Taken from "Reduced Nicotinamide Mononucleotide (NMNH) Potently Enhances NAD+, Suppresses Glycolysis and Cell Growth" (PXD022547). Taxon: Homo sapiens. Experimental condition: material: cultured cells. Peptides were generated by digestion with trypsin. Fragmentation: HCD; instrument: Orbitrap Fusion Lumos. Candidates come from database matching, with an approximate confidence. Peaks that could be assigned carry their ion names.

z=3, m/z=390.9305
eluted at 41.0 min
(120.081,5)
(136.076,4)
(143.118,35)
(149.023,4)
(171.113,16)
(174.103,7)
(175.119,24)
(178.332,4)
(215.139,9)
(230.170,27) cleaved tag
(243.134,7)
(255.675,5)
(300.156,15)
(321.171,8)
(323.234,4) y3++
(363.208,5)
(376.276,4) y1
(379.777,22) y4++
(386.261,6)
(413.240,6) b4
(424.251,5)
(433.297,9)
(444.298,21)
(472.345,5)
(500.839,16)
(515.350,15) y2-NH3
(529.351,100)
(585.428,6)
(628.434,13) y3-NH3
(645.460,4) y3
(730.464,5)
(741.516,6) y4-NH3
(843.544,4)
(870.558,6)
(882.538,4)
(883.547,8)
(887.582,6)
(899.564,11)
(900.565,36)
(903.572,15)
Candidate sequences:
  [Acetyl]-GLLSILRK[TMT6plex] (0.90)
Elemental formula: C51[13C]4H100N13[15N]O13
Precursor mass error: -0.2 ppm
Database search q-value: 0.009
From protein: ADP-ribosylation factor-like protein 3 (ARL3, P36405)
Taxon: Homo sapiens